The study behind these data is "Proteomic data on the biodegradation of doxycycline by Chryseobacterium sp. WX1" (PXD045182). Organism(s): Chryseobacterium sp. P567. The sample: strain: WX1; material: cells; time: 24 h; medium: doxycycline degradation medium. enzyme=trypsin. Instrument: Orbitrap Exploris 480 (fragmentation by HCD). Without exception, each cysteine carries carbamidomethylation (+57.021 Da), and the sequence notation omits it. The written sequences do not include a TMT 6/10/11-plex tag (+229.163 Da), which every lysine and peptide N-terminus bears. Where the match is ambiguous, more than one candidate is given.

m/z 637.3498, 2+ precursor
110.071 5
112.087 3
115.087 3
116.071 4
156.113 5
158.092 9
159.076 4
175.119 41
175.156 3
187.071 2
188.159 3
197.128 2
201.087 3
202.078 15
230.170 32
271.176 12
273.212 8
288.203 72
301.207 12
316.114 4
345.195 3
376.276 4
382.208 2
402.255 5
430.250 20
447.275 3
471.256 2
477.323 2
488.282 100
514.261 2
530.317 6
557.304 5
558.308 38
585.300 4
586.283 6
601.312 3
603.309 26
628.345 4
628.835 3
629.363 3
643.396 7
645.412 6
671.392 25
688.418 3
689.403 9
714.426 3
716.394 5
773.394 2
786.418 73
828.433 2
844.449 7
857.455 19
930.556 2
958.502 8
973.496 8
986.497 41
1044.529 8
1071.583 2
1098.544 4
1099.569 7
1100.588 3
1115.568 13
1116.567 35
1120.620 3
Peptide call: AEQIN[+0.9840]AEIR, confident, 99%
PTMs: deamidation on N5 | Formula: C51[13C]4H93N14[15N]O19 | Matched intensity: 78% | Backbone bonds with an ion: 8 of 8 | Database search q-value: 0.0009 | Neutral mass: 1272.685 Da
Peak identities:
Imm-R-NH3: 112.09
y1-NH3: 158.09
internal N[+0.9840]A-CO: 159.08
y1: 175.12
internal N[+0.9840]A: 187.07
internal AE: 201.09
cleaved tag: 230.17
y2-NH3: 271.18
a1: 273.21
y2: 288.20
b1: 301.21
internal N[+0.9840]AE: 316.11
a2: 402.26
b2: 430.25
y4-NH3: 471.26
y4: 488.28
a3: 530.32
b3: 558.31
y5-H2O: 585.30
y5-NH3: 586.28
y5: 603.31
precursor-H2O++: 628.35
precursor-NH3++: 628.84
a4: 643.40
b4: 671.39
y6: 716.39
b5: 786.42
y7: 844.45
b6: 857.46
a7: 958.50
y8: 973.50
b7: 986.50